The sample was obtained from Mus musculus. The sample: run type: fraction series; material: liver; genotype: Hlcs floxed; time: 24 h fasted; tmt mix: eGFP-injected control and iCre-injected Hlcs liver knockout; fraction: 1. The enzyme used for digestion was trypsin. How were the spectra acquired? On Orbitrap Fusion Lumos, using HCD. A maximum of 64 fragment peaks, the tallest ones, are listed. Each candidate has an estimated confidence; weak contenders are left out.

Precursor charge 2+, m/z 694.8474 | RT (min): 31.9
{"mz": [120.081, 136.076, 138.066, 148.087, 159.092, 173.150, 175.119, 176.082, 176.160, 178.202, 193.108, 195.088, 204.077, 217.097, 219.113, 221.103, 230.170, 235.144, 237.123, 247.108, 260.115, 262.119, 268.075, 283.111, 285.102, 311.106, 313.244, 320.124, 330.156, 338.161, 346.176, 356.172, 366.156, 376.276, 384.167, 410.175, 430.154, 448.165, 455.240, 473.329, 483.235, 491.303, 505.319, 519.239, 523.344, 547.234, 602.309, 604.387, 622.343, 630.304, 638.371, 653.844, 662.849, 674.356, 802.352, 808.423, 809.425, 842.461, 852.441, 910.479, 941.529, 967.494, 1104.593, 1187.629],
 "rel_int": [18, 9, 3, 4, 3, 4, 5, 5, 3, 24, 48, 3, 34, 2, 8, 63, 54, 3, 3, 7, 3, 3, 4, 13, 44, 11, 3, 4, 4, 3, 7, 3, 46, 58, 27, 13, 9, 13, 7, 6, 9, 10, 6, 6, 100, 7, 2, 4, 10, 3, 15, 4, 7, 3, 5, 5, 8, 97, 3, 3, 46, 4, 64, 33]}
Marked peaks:
m/z 376.28: y1 +K(+229.16)
m/z 523.34: y2 +F
m/z 638.37: y3 +D
m/z 842.46: y5 +FG
m/z 941.53: y6 +V
m/z 1104.59: y7 +Y
m/z 285.10: b2 +HM(+15.99)
m/z 448.17: b3 +Y
m/z 547.23: b4 +V
m/z 1187.63: y8-64
m/z 221.10: b2-64
m/z 384.17: b3-64
m/z 430.15: b3-18
m/z 483.24: b4-64
m/z 630.30: b5-64
m/z 802.35: b7-64
m/z 519.24: a4
m/z 662.85: parent-64^2
m/z 283.11: int. M(+15.99)Y-28
m/z 311.11: int. M(+15.99)Y
m/z 320.12: int. FGD
m/z 410.18: int. M(+15.99)YV
m/z 120.08: immonium F
m/z 136.08: immonium Y
m/z 230.17: cleaved tag
Plausible peptides:
- HM(+15.99)YVFGDFK(+229.16) (99%)
Modified residues: oxidation on M2 and a TMT 6/10/11-plex tag on K9
Formula: C63[13C]4H94N13[15N]O16S
Bond coverage: 6 of 8
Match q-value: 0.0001
Source protein: Endoplasmic reticulum resident protein 44 (Erp44, Q9D1Q6)
Taxon: Mus musculus